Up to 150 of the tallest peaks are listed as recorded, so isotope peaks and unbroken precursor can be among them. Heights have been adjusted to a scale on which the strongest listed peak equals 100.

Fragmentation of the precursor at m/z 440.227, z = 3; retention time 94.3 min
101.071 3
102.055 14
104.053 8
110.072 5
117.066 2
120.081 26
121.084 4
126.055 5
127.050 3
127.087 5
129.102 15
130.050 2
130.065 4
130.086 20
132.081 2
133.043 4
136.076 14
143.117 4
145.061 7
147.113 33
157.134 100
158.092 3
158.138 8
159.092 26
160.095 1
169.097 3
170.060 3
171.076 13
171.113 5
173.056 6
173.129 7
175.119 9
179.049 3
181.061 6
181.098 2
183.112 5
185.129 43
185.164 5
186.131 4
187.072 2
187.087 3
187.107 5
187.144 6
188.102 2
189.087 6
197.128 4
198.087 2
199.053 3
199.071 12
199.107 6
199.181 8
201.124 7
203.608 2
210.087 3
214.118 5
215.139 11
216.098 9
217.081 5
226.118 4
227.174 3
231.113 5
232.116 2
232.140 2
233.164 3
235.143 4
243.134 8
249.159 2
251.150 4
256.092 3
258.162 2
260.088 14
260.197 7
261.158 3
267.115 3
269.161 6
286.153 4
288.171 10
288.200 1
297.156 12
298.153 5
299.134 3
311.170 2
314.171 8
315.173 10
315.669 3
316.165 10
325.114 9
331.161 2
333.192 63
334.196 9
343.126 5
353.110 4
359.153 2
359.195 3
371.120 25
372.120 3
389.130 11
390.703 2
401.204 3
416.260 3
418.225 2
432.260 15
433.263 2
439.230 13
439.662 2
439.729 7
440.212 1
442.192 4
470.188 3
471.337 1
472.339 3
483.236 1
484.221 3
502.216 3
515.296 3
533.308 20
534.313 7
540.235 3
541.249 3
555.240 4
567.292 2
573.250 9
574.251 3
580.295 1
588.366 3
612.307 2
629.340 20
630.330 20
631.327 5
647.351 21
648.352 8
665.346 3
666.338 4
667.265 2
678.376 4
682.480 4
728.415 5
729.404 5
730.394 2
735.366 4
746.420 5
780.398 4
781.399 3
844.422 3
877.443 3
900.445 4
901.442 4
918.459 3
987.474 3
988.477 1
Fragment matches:
- immonium E, 102.055
- internal-SG-CO, 117.066
- internal-SG-H2O, 127.050
- y1-H2O+, 129.102
- y1-NH3+, 130.086
- internal-SG, 145.061
- y1+, 147.113
- a2+, 157.134
- a2+ 13C, 158.138
- immonium W, 159.092
- immonium W 13C, 160.095
- internal-GD, 173.056
- internal-TV-CO, 173.129
- internal-TV-H2O, 183.112
- b2+, 185.129
- b2+ 13C, 186.131
- internal-NT-CO, 188.102
- internal-ES-CO, 189.087
- internal-NT-H2O, 198.087
- internal-ES-H2O, 199.071
- internal-TV, 201.124
- internal-VN, 214.118
- internal-LE-CO, 215.139
- internal-NT, 216.098
- internal-ES, 217.081
- internal-LE, 243.134
- internal-VW-CO, 258.162
- internal-SGD, 260.088
- internal-VW, 286.153
- b3+, 314.171
- y5-H2O++, 315.173
- y5-NH3++, 315.669
- y2-NH3+, 316.165
- y2+, 333.192
- y2+ 13C, 334.196
- internal-SGDV, 359.153
- internal-ESGD, 389.130
- b4+, 401.204
- y3+, 432.260
- y3+ 13C, 433.263
- y4-H2O+, 515.296
- y4+, 533.308
- y4+ 13C, 534.313
- b6-H2O+, 555.240
- b6+, 573.250
- b6+ 13C, 574.251
- y5-H2O+, 629.340
- y5-NH3+, 630.330
- y5+, 647.351
- y5+ 13C, 648.352
- y6-H2O+, 728.415
- y6+, 746.420
- y7-NH3+, 844.422
- y8+, 918.459
Call: ALESGDVNTVWK
ID confidence: 0.99
Modifications: none | Molecular formula: C58H91N15O20 | Cleavages seen: 9 of 11 | Protein: Ras GTPase-activating-like protein IQGAP1 (IQGAP1, P46940) | Location: 466-477 | Organism: Homo sapiens | Precursor neutral mass: 1317.659 Da

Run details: Derived from Homo sapiens. Experimental condition: material: colorectal tissue, microdissected cells (FFPE); clinical group: adenoma. Proteins were digested with trypsin. Fragmentation = HCD.